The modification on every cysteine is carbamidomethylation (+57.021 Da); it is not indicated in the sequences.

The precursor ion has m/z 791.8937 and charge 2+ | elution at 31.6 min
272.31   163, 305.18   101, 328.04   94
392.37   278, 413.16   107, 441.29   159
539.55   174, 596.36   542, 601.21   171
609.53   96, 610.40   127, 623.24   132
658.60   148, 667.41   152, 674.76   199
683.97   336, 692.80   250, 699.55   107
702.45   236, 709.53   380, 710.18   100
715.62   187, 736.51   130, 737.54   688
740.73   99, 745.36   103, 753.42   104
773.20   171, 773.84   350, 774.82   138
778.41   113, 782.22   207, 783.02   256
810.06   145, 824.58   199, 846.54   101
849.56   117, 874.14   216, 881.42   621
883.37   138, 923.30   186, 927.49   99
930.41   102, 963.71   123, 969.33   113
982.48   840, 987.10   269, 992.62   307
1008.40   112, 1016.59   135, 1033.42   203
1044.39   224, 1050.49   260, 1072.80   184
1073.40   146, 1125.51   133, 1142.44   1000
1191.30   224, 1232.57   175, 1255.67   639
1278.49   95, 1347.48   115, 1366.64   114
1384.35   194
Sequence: VVELCTGDLGFSSAK
Match probability: 99%
Other possibilities: nothing close
PTMs: only the fixed ones
Elemental formula: C68H111N17O24S
Matched intensity: 50%
Bond coverage: 11 of 14
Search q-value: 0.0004
Source protein: Serine--tRNA ligase (serS, A0A1F2PEJ6)
Neutral mass: 1581.773 Da
Order not shown by the fragments: S13-K15
Fragment ions:
  305.18 y3+
  392.37 y4+
  596.36 y6+
  709.53 y7+
  824.58 y8+
  881.42 y9+
  982.48 y10+
  1142.44 y11+
  1255.67 y12+
  692.80 y13++
  328.04 b3+
  441.29 b4+
  601.21 b5+
  702.45 b6+
  1044.39 b10+
  1278.49 b12+
  1125.51 y11-NH3+
  1366.64 y13-H2O+
  683.97 y13-H2O++
  969.33 b9-H2O+
  1347.48 b13-H2O+
  413.16 a4+ or y8++
  783.02 precursor-H2O++

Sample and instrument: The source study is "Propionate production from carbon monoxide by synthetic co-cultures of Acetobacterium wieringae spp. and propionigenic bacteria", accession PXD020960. The study's record names Acetobacterium wieringae and Anaerotignum neopropionicum DSM 3847. Sample conditions: strain: Acetobacterium wieringae strain JM + Anaerotignum neopropionicum DSM 3847; material: cell pellet; treatment: carbon monoxide with 20 mM acetate; medium: basal medium with 1 mM formate, 0.1 g/L yeast extract, 20 mM acetate, CO/N2/CO2 (50:30:20) headspace; time: day 4; extract: SDS lysate, in-gel trypsin digest; fraction: gel slice 2. The proteins had been digested by trypsin. Note that the data were acquired on LTQ Orbitrap with CID fragmentation. Low-resolution MS/MS; allow 0.5 m/z on fragment masses.